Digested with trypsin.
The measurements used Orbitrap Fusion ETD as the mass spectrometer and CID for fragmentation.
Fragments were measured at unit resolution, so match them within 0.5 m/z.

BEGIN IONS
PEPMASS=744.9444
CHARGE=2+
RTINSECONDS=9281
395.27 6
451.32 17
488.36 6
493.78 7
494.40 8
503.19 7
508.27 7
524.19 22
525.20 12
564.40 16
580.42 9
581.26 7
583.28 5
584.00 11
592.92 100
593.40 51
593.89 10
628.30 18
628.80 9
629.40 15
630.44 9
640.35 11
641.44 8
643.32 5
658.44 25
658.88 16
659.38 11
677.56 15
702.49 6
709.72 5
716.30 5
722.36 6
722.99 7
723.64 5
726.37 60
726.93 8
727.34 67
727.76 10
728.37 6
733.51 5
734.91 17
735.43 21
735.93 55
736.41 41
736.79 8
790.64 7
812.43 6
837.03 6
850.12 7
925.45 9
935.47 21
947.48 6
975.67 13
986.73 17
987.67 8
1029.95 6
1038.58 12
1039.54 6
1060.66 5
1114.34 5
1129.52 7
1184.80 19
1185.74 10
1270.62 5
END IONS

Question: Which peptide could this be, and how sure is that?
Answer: [+42.0106]-MMPTPVILLK[+304.2054]
Chance of being right: 0.99

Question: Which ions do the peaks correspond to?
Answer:
* 451.32 = y1
* 564.40 = y2
* 677.56 = y3
* 790.64 = y4
* 986.73 = y6
* 493.78 = y6++
* 1184.80 = y8
* 592.92 = y8++
* 658.44 = y9++
* 503.19 = b4
* 812.43 = b7
* 925.45 = b8
* 1038.58 = b9
* 735.93 = p-H2O++
* 987.67 = y6 isotope
* 1039.54 = b9 isotope
* 1185.74 = y8 isotope

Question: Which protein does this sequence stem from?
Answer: T-complex protein 1 subunit eta (CCT7, Q99832), residues 1 to 10.

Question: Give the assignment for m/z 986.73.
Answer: m/z 986.73, ion y6, the last 6 residues (PVILLK), charge 1+.

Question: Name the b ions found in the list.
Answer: b4, b7, b8 and b9.